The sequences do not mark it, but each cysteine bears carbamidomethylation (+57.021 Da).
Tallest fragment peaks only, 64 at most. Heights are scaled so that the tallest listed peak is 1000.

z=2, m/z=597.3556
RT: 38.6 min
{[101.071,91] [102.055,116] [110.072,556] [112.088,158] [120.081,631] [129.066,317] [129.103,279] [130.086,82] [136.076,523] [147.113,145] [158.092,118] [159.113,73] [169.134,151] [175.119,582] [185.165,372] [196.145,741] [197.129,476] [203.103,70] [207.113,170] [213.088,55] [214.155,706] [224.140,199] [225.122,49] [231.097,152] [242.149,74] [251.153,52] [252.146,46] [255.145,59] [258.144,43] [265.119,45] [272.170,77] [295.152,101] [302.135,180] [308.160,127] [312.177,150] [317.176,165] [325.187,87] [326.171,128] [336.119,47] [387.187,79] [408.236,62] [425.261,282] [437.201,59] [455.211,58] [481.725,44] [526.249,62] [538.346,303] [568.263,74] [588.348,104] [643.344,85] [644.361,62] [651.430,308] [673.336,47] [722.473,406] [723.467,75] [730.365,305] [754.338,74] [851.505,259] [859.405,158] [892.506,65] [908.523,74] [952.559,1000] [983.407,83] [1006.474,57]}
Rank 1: QITEALILHR [0.99]
Error: +3.2 ppm | Explained intensity: 52% | Cleavages seen: 8 of 9 | Protein: Peptide ABC transporter ATPase (TPE_2089, S6A1C2) | Position in protein: 117-126 | Precursor neutral mass: 1192.697 Da
Fragment assignments: a1+ 101.07 | imm(E) 102.06 | imm(H) 110.07 | imm(R-NH3) 112.09 | y1-NH3+ 158.09 | y1+ 175.12 | internal TE-CO 203.10 | internal TE-H2O 213.09 | a2+ 214.16 | b2-H2O+ 224.14 | b2-NH3+ 225.12 | internal TE 231.10 | b2+ 242.15 | y2-NH3+ 295.15 | internal TEA 302.14 | y2+ 312.18 | b3-H2O+ 325.19 | b3-NH3+ 326.17 | y3-NH3+ 408.24 | y3+ 425.26 | b4-NH3+ 455.21 | b5-NH3+ 526.25 | y4+ 538.35 | precursor-H2O++ 588.35 | y5+ 651.43 | y6+ 722.47 | y7+ 851.51 | y8+ 952.56

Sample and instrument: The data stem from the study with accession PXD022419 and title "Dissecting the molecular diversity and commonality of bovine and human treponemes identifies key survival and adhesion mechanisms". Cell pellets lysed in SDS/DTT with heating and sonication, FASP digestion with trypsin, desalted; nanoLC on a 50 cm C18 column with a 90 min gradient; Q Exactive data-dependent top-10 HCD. Recorded for this sample: organism: Treponema pedis; material: cell pellet. Protein digestion was performed with trypsin. Instrument | Q Exactive.